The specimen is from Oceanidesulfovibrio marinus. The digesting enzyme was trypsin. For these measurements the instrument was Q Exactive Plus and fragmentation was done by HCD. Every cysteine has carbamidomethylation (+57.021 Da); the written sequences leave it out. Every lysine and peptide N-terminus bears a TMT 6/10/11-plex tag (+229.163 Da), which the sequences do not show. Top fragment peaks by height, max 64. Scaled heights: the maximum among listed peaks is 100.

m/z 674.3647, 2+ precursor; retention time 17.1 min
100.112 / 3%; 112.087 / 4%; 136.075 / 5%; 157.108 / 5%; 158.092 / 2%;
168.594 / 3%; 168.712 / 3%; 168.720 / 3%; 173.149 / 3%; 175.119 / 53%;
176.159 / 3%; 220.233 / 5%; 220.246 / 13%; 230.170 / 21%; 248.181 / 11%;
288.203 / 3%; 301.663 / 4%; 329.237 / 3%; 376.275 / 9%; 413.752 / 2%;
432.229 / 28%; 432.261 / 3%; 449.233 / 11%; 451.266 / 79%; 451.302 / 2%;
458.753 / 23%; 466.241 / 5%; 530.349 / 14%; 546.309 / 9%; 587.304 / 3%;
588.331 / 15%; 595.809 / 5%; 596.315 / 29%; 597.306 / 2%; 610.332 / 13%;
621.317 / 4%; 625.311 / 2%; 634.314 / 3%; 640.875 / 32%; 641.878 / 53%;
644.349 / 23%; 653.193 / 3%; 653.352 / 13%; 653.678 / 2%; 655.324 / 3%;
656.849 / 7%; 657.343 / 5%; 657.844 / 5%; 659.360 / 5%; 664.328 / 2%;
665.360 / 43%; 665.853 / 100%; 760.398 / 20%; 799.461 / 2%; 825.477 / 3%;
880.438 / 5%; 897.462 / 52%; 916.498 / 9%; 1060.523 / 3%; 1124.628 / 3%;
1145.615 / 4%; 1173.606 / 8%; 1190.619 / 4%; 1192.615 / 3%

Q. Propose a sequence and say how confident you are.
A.
  SDRPPDYLR (very likely)

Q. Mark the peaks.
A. 175.119 = y1+ | 288.203 = y2+ | 451.266 = y3+ | 760.398 = y6+ | 916.498 = y7+ | 458.753 = y7++ | 432.229 = b2+ | 588.331 = b3+ | 897.462 = b6+ | 449.233 = b6++ | 1060.523 = b7+ | 1173.606 = b8+ | 587.304 = b8++ | 157.108 = y1-H2O+ | 158.092 = y1-NH3+ | 880.438 = b6-NH3+ | 1145.615 = a8+ | 665.360 = prec-H2O++ | 665.853 = prec-NH3++ | 466.241 = internal DRPP | 112.087 = imm. R-NH3 | 136.075 = imm. Y | 230.170 = tag ion

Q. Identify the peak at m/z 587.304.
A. At m/z 587.304: b8++, corresponding to the first 8 residues (SDRPPDYL), charge 2+.

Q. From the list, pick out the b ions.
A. b2, b3, b6, b7 and b8.

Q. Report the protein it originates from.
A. Uncharacterized protein (DQK91_20660, A0A6P1ZBL2), residues 59 to 67.